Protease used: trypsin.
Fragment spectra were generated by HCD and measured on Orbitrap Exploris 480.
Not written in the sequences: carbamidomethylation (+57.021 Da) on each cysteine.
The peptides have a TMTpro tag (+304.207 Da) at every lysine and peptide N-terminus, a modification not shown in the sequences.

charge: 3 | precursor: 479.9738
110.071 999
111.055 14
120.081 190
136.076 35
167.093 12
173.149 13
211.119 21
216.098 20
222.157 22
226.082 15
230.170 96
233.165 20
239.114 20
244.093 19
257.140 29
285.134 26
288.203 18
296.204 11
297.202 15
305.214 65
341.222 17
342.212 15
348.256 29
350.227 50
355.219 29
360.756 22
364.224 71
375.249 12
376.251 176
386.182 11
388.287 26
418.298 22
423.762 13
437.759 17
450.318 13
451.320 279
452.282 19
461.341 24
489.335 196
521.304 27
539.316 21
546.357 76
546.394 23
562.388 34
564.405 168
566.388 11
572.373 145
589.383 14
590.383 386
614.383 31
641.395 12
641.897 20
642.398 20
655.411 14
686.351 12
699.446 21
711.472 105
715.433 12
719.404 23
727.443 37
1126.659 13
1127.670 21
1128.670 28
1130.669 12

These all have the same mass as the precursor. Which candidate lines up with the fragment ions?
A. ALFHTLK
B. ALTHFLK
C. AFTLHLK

Best fit: B

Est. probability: 99%
Interpreted peaks: 451.320 [y1]; 564.405 [y2]; 711.472 [y3]; 376.251 [b1]; 489.335 [b2]; 590.383 [b3]; 727.443 [b4]; 364.224 [b4++]; 437.759 [b5++]; 546.394 [y2-H2O]; 572.373 [b3-H2O]; 355.219 [b4-H2O++]; 348.256 [a1]; 461.341 [a2]; 562.388 [a3]; 699.446 [a4]; 211.119 [int. TH-CO]; 239.114 [int. TH]; 257.140 [int. HF-CO]; 285.134 [int. HF]; 386.182 [int. THF]; 110.071 [imm. H]; 120.081 [imm. F]; 305.214 [whole tag]